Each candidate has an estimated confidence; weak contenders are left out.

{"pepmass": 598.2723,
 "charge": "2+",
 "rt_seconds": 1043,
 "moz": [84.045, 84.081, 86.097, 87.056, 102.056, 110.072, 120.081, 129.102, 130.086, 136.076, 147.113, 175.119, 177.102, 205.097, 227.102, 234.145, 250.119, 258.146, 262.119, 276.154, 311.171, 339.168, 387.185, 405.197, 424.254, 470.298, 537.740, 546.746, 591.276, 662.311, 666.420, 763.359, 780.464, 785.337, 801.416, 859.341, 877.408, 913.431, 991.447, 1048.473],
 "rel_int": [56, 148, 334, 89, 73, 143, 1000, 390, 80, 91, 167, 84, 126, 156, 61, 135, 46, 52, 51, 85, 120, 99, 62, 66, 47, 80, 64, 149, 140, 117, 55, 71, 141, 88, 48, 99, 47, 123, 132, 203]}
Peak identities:
- Imm-E-H2O, 84.05
- Imm-K-NH3, 84.08
- Imm-N, 87.06
- Imm-E, 102.06
- Imm-F, 120.08
- y1-H2O, 129.10
- y1-NH3, 130.09
- y1, 147.11
- a2, 177.10
- b2, 205.10
- y2-H2O, 258.15
- b3, 262.12
- y2, 276.15
- y3-H2O, 387.19
- y3, 405.20
- y4, 591.28
- y5, 662.31
- y6, 763.36
- y7, 877.41
- y9, 991.45
- y10, 1048.47
Shortlist:
1. FGGGNTAWEEK | 99%
Modifications: none; Matched intensity: 62%; Cleavages seen: 10 of 10; Organism: Homo sapiens; Measured neutral mass: 1194.530 Da; Residues whose order the peaks leave open: none

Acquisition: Organism(s): Homo sapiens. Sample details: run type: fraction series; strain: Hep3B; material: cells; health: hepatocellular carcinoma; method: Q Exactive, data-dependent LC-MS/MS; fraction: fraction 22. Ion dissociation was performed by HCD.